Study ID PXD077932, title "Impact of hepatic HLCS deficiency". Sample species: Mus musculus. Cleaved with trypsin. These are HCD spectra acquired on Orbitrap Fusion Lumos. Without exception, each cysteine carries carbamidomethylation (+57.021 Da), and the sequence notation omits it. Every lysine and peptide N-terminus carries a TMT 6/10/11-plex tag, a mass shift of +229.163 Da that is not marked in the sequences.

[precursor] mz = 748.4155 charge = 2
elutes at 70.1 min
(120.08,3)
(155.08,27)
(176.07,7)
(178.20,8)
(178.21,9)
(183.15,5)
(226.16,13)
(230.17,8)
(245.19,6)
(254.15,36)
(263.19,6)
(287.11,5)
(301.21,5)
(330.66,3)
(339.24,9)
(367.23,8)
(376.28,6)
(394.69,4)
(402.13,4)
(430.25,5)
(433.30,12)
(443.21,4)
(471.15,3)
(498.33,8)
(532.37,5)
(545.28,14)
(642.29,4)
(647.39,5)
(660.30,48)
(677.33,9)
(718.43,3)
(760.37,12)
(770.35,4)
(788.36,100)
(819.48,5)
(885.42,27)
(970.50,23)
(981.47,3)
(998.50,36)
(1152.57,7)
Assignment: AEDDQPLPGVLL 99%
Modifications: only the fixed ones
Share of listed intensity explained: 75%
Protein: BOS complex subunit NOMO1 (Nomo1, Q6GQT9)
Protein's organism: Mus musculus
Precursor neutral mass: 1494.816 Da
Termini: one end was not made by the enzyme
Residues the ladder does not order: P8-G9
Assignments:
int PG 155.08
tag ion 230.17
y2+ 245.19
int PGV 254.15
b1+ 301.21
int LPGV 367.23
b2+ 430.25
y5+ 498.33
b3+ 545.28
b4-H2O+ 642.29
b4+ 660.30
a5+ 760.37
b5-H2O+ 770.35
b5+ 788.36
b6+ 885.42
a7+ 970.50
b7-NH3+ 981.47
b7+ 998.50
b9+ 1152.57